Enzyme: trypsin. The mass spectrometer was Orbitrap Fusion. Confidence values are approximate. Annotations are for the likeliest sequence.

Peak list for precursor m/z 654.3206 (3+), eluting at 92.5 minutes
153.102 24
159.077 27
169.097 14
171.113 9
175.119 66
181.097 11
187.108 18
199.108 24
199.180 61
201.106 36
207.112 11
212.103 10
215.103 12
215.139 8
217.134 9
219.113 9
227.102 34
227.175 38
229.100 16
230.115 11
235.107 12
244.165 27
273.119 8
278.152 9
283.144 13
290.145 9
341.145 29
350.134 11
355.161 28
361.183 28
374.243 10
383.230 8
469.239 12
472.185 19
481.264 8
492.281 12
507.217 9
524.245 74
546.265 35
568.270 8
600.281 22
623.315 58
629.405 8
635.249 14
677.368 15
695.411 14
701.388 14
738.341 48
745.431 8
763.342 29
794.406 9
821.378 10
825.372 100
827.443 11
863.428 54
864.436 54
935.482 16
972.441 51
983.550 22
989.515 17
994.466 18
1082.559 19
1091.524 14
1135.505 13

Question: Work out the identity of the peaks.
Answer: 175.119 is y1; 181.097 is y3^2; 199.180 is a2; 207.112 is internal FS-28; 212.103 is internal PGG; 227.175 is b2; 235.107 is internal FS; 273.119 is y2-17; 290.145 is y2; 341.145 is internal PGGE; 350.134 is internal FSD; 361.183 is y3; 472.185 is internal PGGEM; 507.217 is y4-17; 524.245 is y4; 623.315 is y5; 635.249 is internal PGGEMY; 695.411 is b7; 738.341 is y6; 825.372 is y7; 972.441 is y8; 989.515 is b9; 1135.505 is y9

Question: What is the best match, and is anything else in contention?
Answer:
1. LLKPGGEMYFSDVYADR [very strong]
Likely interfering peptide: VDPMGEASQLMK (2+), giving 215.103 is b2; 278.152 is y2; 677.368 is y6; 863.428 is y8; 994.466 is y9; 1091.524 is y10